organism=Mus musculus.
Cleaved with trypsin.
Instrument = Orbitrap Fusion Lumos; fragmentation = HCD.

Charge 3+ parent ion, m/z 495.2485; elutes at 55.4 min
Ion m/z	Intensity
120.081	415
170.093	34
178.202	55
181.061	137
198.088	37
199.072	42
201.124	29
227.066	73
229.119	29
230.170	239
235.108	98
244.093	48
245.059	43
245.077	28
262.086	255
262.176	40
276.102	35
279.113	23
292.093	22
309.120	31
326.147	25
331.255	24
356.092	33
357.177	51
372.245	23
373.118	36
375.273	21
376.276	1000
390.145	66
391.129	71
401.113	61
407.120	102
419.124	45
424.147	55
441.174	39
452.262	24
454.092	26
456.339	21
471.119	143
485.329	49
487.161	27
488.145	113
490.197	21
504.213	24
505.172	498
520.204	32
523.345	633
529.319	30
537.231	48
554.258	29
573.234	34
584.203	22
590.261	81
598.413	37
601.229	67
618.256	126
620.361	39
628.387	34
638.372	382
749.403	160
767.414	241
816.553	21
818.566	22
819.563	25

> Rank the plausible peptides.
NM[Oxidation]QDLVEDFK[TMT6plex] [0.99]

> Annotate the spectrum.
376.28 y1, 523.35 y2, 505.17 b4, 120.08 immonium F, 638.37 y3, 262.09 b2, 767.41 y4, 230.17 cleaved tag, 749.40 y4-H2O, 618.26 b5, 488.15 b4-NH3, 590.26 a5, 227.07 internal-ED-H2O, 391.13 internal-M[Oxidation]QD, 601.23 b5-NH3, 390.15 b3, 357.18 internal-QDL, 244.09 internal-QD, 245.06 b2-NH3, 262.18 y2^2, 620.36 y3-H2O, 441.17 b4-CH4SO, 198.09 b2-CH4SO, 373.12 b3-NH3, 276.10 internal-M[Oxidation]Q, 201.12 internal-DL-CO, 554.26 b5-CH4SO, 229.12 internal-DL, 245.08 internal-ED, 487.16 b4-H2O, 326.15 b3-CH4SO, 504.21 internal-M[Oxidation]QDL

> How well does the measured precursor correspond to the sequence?
Theoretical m/z = 495.2482, thus error = +0.6 ppm.